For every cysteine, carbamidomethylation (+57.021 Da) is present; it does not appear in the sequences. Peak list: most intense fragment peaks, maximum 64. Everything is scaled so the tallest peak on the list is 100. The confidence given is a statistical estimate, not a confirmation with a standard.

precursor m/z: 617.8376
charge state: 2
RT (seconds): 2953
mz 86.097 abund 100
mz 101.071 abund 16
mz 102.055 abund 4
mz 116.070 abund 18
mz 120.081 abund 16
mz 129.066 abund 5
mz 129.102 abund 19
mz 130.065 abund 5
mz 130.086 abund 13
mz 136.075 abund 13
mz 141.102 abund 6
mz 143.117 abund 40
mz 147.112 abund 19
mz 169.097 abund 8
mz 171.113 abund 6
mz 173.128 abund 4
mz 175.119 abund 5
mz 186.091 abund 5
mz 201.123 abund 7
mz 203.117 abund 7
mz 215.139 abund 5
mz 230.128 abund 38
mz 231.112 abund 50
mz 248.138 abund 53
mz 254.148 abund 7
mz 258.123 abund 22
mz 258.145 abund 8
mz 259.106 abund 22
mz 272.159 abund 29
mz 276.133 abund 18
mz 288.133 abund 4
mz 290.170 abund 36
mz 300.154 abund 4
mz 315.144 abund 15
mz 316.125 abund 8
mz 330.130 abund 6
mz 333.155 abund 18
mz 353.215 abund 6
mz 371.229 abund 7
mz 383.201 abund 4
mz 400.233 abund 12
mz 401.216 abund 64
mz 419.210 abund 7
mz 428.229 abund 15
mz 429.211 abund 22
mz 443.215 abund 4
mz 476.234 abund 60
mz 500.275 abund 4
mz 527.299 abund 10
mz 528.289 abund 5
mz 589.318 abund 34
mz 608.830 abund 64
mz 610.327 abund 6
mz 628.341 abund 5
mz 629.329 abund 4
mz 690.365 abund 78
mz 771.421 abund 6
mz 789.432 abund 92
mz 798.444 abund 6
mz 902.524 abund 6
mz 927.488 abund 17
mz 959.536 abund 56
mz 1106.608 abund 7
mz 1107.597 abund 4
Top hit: QFGIVTIGEE[Methyl]K
Match confidence: probable, 90%
Mods: methylation on E10
Elemental formula: C56H91N13O18
Calculated mass: 1233.6605 Da
Precursor error: +0.1 ppm
Explained intensity: 78%
Bond coverage: 10 of 10
From protein: Neuronal membrane glycoprotein M6-a (Gpm6a, P35802)
Position in protein: 179-189
Residues whose order the peaks leave open: none
Matched peaks: 86.097 -> L/I immonium, 101.071 -> a1, 102.055 -> E immonium, 120.081 -> F immonium, 129.102 -> y1-H2O, 130.086 -> y1-NH3, 143.117 -> internal GI-CO, 147.112 -> y1, 171.113 -> internal GI, 173.128 -> internal VT-CO, 201.123 -> internal VT, 215.139 -> internal TI, 248.138 -> a2, 258.123 -> b2-H2O, 259.106 -> b2-NH3, 272.159 -> y2-H2O, 276.133 -> b2, 290.170 -> y2, 300.154 -> internal IGE, 315.144 -> b3-H2O, 316.125 -> b3-NH3, 330.130 -> internal GEE[Methyl], 333.155 -> b3, 371.229 -> internal GIVT, 419.210 -> y3, 428.229 -> b4-H2O, 429.211 -> b4-NH3, 443.215 -> internal IGEE[Methyl], 476.234 -> y4, 527.299 -> b5-H2O, 589.318 -> y5, 608.830 -> precursor-H2O++, 628.341 -> b6-H2O, 629.329 -> b6-NH3, 690.365 -> y6, 771.421 -> y7-H2O, 789.432 -> y7, 798.444 -> b8-H2O, 902.524 -> y8, 927.488 -> b9-H2O, 959.536 -> y9, 1106.608 -> y10

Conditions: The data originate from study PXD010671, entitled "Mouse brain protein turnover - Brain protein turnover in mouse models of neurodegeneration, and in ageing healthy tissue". The material is from Mus musculus. The study combines metabolic labelling of live mice with heavy lysine (K6) and proteomic profiling to measure protein turnover and abundance in brain and spinal cord. Mouse models of neurodegeneration (TgCRND8, App NL-F knockin, SOD1-G93A) at presymptomatic and symptomatic ages are compared with age-matched wild-type mice, and ageing wild-type mice are also compared. The sample: medium: heavy lysine (13C6-lysine) diet. Digestion was done with trypsin. Acquisition: HCD on Q Exactive.